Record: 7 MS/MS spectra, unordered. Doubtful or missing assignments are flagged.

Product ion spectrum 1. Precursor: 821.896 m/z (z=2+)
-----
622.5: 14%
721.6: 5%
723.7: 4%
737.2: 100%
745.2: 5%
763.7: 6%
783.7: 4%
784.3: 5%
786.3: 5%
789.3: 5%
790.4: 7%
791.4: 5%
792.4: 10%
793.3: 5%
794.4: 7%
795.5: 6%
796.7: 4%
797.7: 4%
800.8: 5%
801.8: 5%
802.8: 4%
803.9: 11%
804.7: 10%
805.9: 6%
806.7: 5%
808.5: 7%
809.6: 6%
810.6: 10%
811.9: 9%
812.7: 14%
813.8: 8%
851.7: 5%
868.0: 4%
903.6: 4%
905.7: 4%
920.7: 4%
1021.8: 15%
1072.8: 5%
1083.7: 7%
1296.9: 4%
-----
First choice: GIPYEYQAVGFAN(+0.98)GR (strong, 90%)
Elemental formula: C75H107N19O23 | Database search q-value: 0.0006
Peaks accounted for: 737.2: y13++; 1021.8: b9+; 622.5: y6+; 792.4: y8+; 1083.7: y10+; 721.6: y7+; 851.7: b7+; 793.3: y8+ iso1; 920.7: y9+; 905.7: b8-NH3+; 1296.9: b12+; 903.6: y9-NH3+

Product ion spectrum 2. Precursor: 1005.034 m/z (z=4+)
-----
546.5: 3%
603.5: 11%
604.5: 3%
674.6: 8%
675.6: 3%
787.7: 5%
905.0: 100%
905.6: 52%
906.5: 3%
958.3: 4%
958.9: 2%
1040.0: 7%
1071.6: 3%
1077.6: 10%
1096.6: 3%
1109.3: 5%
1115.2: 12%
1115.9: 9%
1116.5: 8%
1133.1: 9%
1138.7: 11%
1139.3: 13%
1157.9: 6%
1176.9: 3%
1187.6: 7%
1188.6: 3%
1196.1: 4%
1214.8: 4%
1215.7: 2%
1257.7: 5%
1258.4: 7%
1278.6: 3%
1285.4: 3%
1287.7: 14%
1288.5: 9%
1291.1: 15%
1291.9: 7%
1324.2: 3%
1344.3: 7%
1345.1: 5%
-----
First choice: KGVLYTSYGPGFVPEDTIVHIVSILNADELIAGGGGEVK isolated at M+2 (moderate, 80%) / KGVLYTSYGPGFVPEDTIVHIVSILN(+0.98)ADELIAGGGGEVK isolated at M+1 (very weak, 5%)
Protein: Dipeptidylpeptidase IV N-terminal domain-containing protein (SELMODRAFT_136782, D8TCC7)
Peaks accounted for (best match): 1287.7: b24++; 603.5: y7+; 1138.7: b32+++; 674.6: y8+; 1187.6: b22++; 787.7: y9+; 604.5: y7+ iso1; 675.6: y8+ iso1; 546.5: y6+

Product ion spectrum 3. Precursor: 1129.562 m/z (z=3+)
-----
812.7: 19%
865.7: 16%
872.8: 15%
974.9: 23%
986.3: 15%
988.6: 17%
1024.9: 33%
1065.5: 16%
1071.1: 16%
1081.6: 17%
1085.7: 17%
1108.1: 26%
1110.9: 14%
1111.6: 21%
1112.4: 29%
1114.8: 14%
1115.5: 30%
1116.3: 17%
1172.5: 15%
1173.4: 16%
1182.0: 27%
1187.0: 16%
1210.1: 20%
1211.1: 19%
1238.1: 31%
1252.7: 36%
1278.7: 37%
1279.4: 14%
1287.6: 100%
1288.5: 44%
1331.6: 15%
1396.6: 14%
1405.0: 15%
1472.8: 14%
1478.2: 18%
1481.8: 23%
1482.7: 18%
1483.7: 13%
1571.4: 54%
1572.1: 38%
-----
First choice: ETIVLSSGHFM(+15.99)QQESAGEVN(+0.98)SILVSFFGEII isolated at M+1 (very weak, 15%) / ETIVLSSGHFM(+15.99)QQ(+0.98)ESAGEVNSILVSFFGEII isolated at M+1 (very weak, 10%) / ETIVLSSGHFM(+15.99)Q(+0.98)QESAGEVNSILVSFFGEII isolated at M+1 (very weak, 10%) / none of these (moderate, 65%)
Peaks accounted for (best match): 1287.6: b24++; 1571.4: b29++; 1278.7: b24-H2O++; 1024.9: y9+; 1238.1: b23++; 1182.0: b22++; 974.9: b18++; 812.7: y7+; 1478.2: b27++; 1081.6: b20++; 1172.5: b22-H2O++; 1331.6: b25++; 1405.0: b26++

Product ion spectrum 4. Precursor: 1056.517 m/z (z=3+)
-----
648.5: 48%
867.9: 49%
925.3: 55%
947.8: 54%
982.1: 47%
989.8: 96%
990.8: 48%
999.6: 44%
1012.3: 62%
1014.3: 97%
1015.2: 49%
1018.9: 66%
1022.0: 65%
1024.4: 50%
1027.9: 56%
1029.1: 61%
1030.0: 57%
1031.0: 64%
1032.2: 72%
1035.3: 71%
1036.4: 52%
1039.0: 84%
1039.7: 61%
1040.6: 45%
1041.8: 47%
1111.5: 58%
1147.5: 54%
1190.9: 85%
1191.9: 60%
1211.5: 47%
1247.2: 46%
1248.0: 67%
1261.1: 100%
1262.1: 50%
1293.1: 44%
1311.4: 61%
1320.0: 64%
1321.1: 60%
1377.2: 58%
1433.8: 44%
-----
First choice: no peptide assigned

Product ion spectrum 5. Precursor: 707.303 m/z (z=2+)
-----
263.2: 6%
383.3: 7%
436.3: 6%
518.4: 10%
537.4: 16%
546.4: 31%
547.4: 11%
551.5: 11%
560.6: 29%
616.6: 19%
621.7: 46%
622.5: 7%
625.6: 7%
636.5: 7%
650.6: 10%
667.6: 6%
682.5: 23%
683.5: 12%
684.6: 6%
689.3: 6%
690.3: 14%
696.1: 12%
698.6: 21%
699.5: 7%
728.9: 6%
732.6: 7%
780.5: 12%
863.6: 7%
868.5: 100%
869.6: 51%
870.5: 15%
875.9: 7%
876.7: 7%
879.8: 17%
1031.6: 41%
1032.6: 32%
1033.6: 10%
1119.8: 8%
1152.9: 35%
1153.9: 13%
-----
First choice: N(+0.98)GPLYWMDSSDK (moderate, 80%) / none of these (very weak, 20%)
Peaks accounted for: 868.5: y7+; 869.6: y7+ iso1; 621.7: y10++; 1031.6: y8+; 1032.6: y8+ iso1; 546.4: b5+; 682.5: y6+; 698.6: prec-H2O++; 683.5: y6+ iso1; 551.5: y5+; 547.4: b5+ iso1; 518.4: a5+; 732.6: b6+; 863.6: b7+; 383.3: b4+; 436.3: y4+

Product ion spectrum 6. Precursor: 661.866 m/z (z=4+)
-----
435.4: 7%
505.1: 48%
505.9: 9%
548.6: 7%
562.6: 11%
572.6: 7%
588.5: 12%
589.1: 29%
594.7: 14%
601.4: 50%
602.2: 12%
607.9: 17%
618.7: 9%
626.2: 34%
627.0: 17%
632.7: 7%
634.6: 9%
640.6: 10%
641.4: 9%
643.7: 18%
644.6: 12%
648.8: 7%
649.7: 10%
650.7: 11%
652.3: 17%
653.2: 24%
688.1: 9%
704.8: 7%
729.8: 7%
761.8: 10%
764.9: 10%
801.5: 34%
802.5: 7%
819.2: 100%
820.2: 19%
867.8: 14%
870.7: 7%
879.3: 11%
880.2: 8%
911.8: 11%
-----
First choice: AVQ(+0.98)KPIYNHVSGLLDPPELIQSPK (weak, 50%) / AVQKPIYN(+0.98)HVSGLLDPPELIQSPK (very weak, 25%) / none of these (very weak, 25%)
Peaks accounted for (best match): 819.2: b15++; 505.1: y9++; 801.5: b7+; 867.8: b16++; 562.6: y10++; 761.8: b14++; 704.8: b13++; 802.5: b7+ iso1

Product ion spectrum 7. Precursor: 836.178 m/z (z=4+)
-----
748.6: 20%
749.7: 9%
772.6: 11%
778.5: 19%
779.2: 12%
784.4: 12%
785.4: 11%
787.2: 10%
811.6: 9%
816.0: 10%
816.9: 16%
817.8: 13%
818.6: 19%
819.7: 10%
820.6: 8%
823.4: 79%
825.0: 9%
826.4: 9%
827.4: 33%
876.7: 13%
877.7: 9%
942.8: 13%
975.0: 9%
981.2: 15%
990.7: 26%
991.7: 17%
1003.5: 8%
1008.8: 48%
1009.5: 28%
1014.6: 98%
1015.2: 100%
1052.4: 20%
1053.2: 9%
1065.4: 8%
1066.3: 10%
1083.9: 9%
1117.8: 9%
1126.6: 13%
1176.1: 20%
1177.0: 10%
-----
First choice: WLTDNASTEVASKTRIIYGGSVNGANSSELAK isolated at M+2 (weak, 60%) / WLTDNASTEVASKTRIIYGGSVN(+0.98)GANSSELAK isolated at M+1 (very weak, 10%) / WLTDN(+0.98)ASTEVASKTRIIYGGSVNGANSSELAK isolated at M+1 (very weak, 10%) / none of these (very weak, 20%)
Peaks accounted for (best match): 1014.6: y30+++; 990.7: y10+; 1176.1: b22++; 748.6: y7+; 991.7: y10+ iso1; 876.7: y9+; 749.7: y7+ iso1; 877.7: y9+ iso1

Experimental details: Sampled organism(s): Selaginella moellendorffii. Digestion of the proteins employed trypsin. Spectra from Orbitrap Fusion Lumos. MS2 resolution: low (0.5 m/z tolerance).